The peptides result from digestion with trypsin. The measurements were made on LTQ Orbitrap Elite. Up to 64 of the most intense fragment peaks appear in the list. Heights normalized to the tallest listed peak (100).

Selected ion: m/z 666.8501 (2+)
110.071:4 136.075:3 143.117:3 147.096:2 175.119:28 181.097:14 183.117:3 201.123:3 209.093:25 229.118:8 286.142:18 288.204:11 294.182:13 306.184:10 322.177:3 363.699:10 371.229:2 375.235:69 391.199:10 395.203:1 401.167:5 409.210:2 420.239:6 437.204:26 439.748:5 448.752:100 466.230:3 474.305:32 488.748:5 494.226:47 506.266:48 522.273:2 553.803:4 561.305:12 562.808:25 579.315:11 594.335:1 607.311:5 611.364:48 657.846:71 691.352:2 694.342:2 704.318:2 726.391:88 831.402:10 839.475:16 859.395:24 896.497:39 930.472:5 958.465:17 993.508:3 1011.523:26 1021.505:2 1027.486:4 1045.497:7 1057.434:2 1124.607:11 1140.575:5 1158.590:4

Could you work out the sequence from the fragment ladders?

At charge 2+, a precursor m/z of 666.8501 gives a neutral mass of 1331.686 Da.

y ladder from the C-terminus, baseline water + proton = 19.018:
y1 175.119: +156.101 = R
y2 288.204: +113.085 = L/I
y3 375.235: +87.031 = S
y4 474.305: +99.070 = V
y5 611.364: +137.059 = H
y6 726.391: +115.027 = D
y7 839.475: +113.084 = L/I
y8 896.497: +57.022 = G
y9 1011.523: +115.026 = D
y10 1124.607: +113.084 = L/I
The gap from the last y ion to the whole peptide (MH+) is 208.09, which corresponds to maybe A + H; order not shown

b series, N-terminal residue first, counted from a proton (1.007):
b2 209.093: +208.086 = maybe A + H; order not shown
b3 322.177: +113.084 = L/I
b4 437.204: +115.027 = D
b5 494.226: +57.022 = G
b6 607.311: +113.085 = L/I
b8 859.395: +252.084 = maybe D + H; order not shown
b9 958.465: +99.070 = V
b10 1045.497: +87.032 = S
b11 1158.590: +113.093 = L/I
The last b ion falls 156.09 short of MH+ minus water, which corresponds to R

These steps get as far as [gap 208.086]LDGLDHVSLR, leaving the gaps open. L is written for L/I.

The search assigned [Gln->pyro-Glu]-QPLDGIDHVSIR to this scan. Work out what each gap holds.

[Gln->pyro-Glu]-QP weighs 208.085, for the gap of 208.086.
Calculated mass 1331.683 Da; observed 1331.686 Da.

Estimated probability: 99%
Annotation:
110.071: immonium H
175.119: y1
181.097: a2
201.123: int(SI)
209.093: b2
229.118: int(LD)
286.142: int(LDG)
288.204: y2
294.182: a3
322.177: b3
363.699: y6²⁺
375.235: y3
401.167: int(DGID)
409.210: a4
420.239: y7²⁺
437.204: b4
439.748: y8-H2O²⁺
448.752: y8²⁺
466.230: a5
474.305: y4
494.226: b5
506.266: y9²⁺
553.803: y10-H2O²⁺
562.808: y10²⁺
579.315: a6
594.335: y5-NH3
607.311: b6
611.364: y5
657.846: p-H2O²⁺
726.391: y6
831.402: a8
839.475: y7
859.395: b8
896.497: y8
930.472: a9
958.465: b9
993.508: y9-H2O
1011.523: y9
1027.486: b10-H2O
1045.497: b10
1124.607: y10
1140.575: b11-H2O
1158.590: b11